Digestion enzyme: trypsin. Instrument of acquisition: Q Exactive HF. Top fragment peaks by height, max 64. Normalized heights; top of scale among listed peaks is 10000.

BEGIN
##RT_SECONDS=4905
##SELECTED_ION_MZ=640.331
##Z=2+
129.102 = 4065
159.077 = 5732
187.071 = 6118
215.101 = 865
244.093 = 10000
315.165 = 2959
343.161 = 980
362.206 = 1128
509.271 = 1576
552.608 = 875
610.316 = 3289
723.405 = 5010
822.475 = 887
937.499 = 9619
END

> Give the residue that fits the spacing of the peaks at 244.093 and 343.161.
Subtraction gives 99.068, which matches the residue mass of valine (V) (99.068).

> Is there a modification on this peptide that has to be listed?
Nope.

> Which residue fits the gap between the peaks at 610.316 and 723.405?
The distance between the peaks is 113.089, which fits the residue mass of leucine or isoleucine (L/I), 113.084.

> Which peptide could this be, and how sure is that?
DAGVDVLTFGGTK - high

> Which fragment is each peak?
y4 362.206 | y5 +F 509.271 | y6 +T 610.316 | y7 +L 723.405 | y8 +V 822.475 | y9 +D 937.499 | b2 +DA 187.071 | b3 +G 244.093 | b4 +V 343.161 | y1-H2O 129.102 | a2 159.077 | a4 315.165 | internal VD 215.101

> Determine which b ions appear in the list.
b2, b3 and b4.

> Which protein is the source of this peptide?
Low specificity L-threonine aldolase (PWF71_14055, A0AAJ5VA00, Microbacterium maritypicum), residues 198 to 210; it is shared, with other genes numbering 2.

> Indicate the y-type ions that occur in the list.
y4, y5, y6, y7, y8 and y9.

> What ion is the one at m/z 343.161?
The peak at m/z 343.161 is assigned to b4, which represents the first 4 residues (DAGV), charge 1+.